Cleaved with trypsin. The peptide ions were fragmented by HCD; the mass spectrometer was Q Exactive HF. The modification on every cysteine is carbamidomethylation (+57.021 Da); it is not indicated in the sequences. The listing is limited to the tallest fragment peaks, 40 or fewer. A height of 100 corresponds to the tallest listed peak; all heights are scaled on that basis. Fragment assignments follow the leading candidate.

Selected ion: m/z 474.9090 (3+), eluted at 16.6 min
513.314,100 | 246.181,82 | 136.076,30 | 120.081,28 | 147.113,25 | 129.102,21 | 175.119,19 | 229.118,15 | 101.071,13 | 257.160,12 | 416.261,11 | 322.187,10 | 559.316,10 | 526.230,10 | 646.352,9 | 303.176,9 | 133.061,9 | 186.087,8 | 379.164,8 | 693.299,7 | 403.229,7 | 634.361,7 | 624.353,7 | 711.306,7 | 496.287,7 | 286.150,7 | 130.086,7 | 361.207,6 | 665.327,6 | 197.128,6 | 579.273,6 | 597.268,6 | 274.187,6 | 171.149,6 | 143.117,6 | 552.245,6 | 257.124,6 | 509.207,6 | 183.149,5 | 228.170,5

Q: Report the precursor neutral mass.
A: By the relation M = (m/z − 1.00728) × 3, M is 1421.705 Da.

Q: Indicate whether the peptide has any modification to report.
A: The answer is no.

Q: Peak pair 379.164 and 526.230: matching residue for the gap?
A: Gap 147.066: phenylalanine (F), residue mass 147.068.

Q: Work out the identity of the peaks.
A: {"175.119": "y1", "303.176": "y2", "416.261": "y3", "513.314": "y4", "257.160": "y4²⁺", "379.164": "b3", "526.230": "b4", "597.268": "b5", "711.306": "b6", "286.150": "y2-NH3", "496.287": "y4-NH3", "624.353": "y5-NH3", "509.207": "b4-NH3", "693.299": "b6-H2O", "101.071": "a1", "186.087": "internal-AN", "257.124": "internal-ANA", "120.081": "immonium F", "136.076": "immonium Y"}

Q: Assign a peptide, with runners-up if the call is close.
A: QSYFANAQPLQR
Estimated probability: 99%